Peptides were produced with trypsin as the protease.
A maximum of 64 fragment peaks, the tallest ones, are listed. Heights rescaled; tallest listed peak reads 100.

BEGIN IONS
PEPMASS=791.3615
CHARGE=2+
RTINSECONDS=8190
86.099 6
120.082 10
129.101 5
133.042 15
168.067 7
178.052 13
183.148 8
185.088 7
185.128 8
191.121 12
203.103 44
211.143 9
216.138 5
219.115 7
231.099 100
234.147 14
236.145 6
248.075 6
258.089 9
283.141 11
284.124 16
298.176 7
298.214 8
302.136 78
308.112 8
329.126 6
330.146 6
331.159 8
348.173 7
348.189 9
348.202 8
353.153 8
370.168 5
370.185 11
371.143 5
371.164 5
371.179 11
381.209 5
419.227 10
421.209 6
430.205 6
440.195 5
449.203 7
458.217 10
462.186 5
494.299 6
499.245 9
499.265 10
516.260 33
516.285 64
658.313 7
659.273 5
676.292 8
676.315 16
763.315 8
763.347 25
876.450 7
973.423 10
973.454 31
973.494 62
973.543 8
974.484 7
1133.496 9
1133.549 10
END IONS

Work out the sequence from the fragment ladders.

Precursor (2+) at m/z 791.3615: neutral mass 1580.708 Da.

y series, reading in from the C-terminus, initial value water plus a proton (19.018):
y2 234.147: +215.129 = possibly K + S (order not shown)
y3 348.189: +114.042 = N
y4 419.227: +71.038 = A
y5 516.285: +97.058 = P
y6 676.315: +160.030 = C(+57.02)
y7 763.347: +87.032 = S
y8 876.450: +113.103 = L/I
y9 973.494: +97.044 = P
Step from the last y ion to MH+: 608.22 = an unassigned stretch

b series, read from the N-terminus, beginning at a proton (1.007):
b2 231.099: +230.092 = possibly E + T, or M + V (order not shown)
b3 302.136: +71.037 = A
b4 449.203: +147.067 = F

Across the two ladders, b 449.203 to the complement of y 973.494: 160.03 = C(+57.02)

Sequence with mass gaps: <gap 230.092>AFC[Carbamidomethyl]PLSC[Carbamidomethyl]PAN<gap 215.129>. Each L may be isoleucine.

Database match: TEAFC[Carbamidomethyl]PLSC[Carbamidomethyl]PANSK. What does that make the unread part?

230.092: TE, 230.090 by calculation
215.129: SK, 215.127 by calculation
Peptide mass: 1580.696 Da (calculated).

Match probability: 0.99
Explained peaks:
* 86.099 = imm(L/I)
* 120.082 = imm(F)
* 129.101 = y1-H2O
* 133.042 = imm(C(cam))
* 183.148 = internal PL-CO
* 191.121 = internal AF-CO
* 203.103 = a2
* 211.143 = internal PL
* 216.138 = y2-H2O
* 219.115 = internal AF
* 231.099 = b2
* 234.147 = y2
* 248.075 = internal SC[Carbamidomethyl]
* 258.089 = internal C[Carbamidomethyl]P
* 283.141 = internal PAN
* 284.124 = b3-H2O
* 298.176 = internal PLS
* 302.136 = b3
* 308.112 = internal FC[Carbamidomethyl]
* 329.126 = internal C[Carbamidomethyl]PA
* 331.159 = y3-NH3
* 348.189 = y3
* 371.179 = internal C[Carbamidomethyl]PL
* 419.227 = y4
* 421.209 = a4
* 430.205 = y8-NH3++
* 449.203 = b4
* 458.217 = internal C[Carbamidomethyl]PLS
* 499.245 = y5-NH3
* 516.285 = y5
* 658.313 = y6-H2O
* 659.273 = y6-NH3
* 676.315 = y6
* 763.347 = y7
* 876.450 = y8
* 973.494 = y9
* 974.484 = y9 M+1
* 1133.496 = y10